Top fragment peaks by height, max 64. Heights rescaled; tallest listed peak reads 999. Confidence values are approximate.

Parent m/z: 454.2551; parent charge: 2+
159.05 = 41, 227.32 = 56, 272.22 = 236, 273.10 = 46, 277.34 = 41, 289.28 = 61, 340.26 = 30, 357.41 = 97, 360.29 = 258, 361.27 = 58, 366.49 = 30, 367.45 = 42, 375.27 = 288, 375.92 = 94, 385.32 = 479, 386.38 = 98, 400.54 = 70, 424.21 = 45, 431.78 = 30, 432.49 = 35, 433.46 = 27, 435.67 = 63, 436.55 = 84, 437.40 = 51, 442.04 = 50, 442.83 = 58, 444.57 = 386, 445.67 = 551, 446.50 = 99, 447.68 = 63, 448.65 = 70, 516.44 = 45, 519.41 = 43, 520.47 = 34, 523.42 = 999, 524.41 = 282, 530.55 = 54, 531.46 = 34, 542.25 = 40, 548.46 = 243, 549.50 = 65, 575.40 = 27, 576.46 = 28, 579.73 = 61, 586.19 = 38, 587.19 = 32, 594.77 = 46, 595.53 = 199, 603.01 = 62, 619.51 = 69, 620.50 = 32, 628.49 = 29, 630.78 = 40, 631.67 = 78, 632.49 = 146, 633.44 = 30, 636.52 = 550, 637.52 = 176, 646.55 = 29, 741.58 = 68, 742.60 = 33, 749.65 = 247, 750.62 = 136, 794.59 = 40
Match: SALLYANR
Match confidence: 98%
PTMs: none; Theoretical neutral mass: 906.4923 Da; Mass error: +3.7 ppm; Cleavages seen: 5 of 7; Protein: STI1 domain-containing protein (SELMODRAFT_99680, D8RQX3); Organism: Selaginella moellendorffii; Residues the ladder does not order: S1-A2, N7-R8
Peak assignments:
ion	m/z
b3	272.22
y2	289.28
a4	357.41
y3	360.29
y3 M+1	361.27
b4-H2O	367.45
y6++	375.27
b4	385.32
b4 M+1	386.38
precursor-H2O++	445.67
y4	523.42
y4 M+1	524.41
b5	548.46
b5 M+1	549.50
b6	619.51
b6 M+1	620.50
y5	636.52
y5 M+1	637.52
y6	749.65
y6 M+1	750.62

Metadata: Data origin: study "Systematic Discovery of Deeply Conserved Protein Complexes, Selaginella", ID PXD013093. This one is from Selaginella moellendorffii. Sample details: run type: fraction series; material: green tissue; extract: native protein extract, size exclusion chromatography; fraction: SEC fraction 20. For digestion, trypsin was used. Data were collected on Orbitrap Fusion Lumos. Fragments were measured at unit resolution, so match them within 0.5 m/z.